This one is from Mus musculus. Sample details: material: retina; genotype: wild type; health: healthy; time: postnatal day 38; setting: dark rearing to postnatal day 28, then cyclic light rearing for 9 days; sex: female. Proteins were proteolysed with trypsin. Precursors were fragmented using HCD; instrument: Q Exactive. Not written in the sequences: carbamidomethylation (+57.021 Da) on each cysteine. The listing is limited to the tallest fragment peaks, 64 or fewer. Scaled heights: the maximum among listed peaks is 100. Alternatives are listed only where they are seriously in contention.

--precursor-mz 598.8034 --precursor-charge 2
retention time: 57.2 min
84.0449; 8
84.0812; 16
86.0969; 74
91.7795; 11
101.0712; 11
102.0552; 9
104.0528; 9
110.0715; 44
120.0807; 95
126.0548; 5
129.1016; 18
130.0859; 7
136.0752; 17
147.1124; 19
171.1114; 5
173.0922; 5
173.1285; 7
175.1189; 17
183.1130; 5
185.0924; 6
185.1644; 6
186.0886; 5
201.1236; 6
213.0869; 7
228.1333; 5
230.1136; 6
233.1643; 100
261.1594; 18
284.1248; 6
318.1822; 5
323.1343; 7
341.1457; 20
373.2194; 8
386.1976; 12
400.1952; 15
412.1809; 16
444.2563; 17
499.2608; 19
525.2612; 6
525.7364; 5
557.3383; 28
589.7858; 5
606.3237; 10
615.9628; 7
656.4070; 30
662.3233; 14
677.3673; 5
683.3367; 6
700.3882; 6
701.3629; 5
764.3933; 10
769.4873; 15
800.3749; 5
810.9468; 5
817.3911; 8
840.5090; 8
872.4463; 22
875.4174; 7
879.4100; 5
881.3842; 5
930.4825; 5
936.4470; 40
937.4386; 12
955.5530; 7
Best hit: FLGDSAAGM(+15.99)AIK
Confidence: confident, 99%
Molecular formula: C52H85N13O17S | Monoisotopic mass: 1195.5907 Da | Intensity explained: 52% | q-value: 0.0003 | Observed mass: 1195.592 Da | Residues the ladder does not order: G8-I11
Peaks accounted for:
84.0812	Imm-K-NH3
86.0969	Imm-L/I
104.0528	Imm-M
120.0807	Imm-F
129.1016	y1-H2O
130.0859	y1-NH3
147.1124	y1
171.1114	int(LG)
230.1136	int(SAA)
233.1643	a2
261.1594	b2
318.1822	b3
525.2612	y11 2+
589.7858	precursor-H2O 2+
606.3237	y6
662.3233	b7
677.3673	y7
764.3933	y8
872.4463	y10-CH4SO
879.4100	y9
936.4470	y10